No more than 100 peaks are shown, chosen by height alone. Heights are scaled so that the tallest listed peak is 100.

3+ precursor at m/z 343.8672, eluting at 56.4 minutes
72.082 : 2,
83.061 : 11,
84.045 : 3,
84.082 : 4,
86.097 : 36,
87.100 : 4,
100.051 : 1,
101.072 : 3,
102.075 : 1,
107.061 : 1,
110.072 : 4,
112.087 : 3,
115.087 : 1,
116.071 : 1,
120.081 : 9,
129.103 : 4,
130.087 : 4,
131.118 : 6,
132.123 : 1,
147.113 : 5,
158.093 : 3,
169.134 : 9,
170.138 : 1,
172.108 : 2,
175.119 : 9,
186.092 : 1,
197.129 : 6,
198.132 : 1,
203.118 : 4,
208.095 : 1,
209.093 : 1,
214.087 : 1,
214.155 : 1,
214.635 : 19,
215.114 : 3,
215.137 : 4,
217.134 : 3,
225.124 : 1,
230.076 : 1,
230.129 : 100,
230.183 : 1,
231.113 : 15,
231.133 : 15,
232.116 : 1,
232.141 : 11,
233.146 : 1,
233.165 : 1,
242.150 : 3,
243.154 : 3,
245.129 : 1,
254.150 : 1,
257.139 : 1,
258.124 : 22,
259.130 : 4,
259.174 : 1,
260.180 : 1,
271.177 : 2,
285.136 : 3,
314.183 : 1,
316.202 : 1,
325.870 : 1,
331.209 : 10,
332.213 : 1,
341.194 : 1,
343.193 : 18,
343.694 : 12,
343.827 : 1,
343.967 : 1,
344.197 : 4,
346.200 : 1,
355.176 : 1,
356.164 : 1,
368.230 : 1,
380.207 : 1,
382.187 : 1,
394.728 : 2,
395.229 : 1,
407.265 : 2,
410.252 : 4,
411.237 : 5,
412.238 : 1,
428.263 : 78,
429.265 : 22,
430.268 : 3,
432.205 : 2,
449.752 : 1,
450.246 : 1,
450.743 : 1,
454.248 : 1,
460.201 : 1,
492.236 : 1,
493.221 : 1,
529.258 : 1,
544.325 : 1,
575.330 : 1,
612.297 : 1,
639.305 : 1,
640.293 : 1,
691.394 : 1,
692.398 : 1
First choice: IQPFHFIK (near certain)
PTMs: none | Calculated mass: 1028.5807 Da | Organism: Homo sapiens | Order not fixed by the main ion series: I1-Q2, F6-I7
Assignments: 147.113: y(1) | 407.265: y(3) | 544.325: y(4) | 691.394: y(5) | 346.200: y(5) 2+ | 394.728: y(6) 2+ | 242.150: b(2) | 129.103: y(1)-H2O | 130.087: y(1)-NH3 | 450.246: y(7)-NH3 2+ | 225.124: b(2)-NH3 | 214.155: a(2) | 84.045: immonium Q-NH3 | 84.082: immonium K-NH3 | 86.097: immonium L/I | 101.072: immonium Q | 110.072: immonium H | 120.081: immonium F | 87.100: immonium L/I 13C | 395.229: y(6) 2+ 13C | 692.398: y(5) 13C

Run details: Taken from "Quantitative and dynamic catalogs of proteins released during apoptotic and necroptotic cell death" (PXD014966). Species: Homo sapiens. The sample: time: 1 h; method: label-free. Enzyme: trypsin. Frag. method: HCD.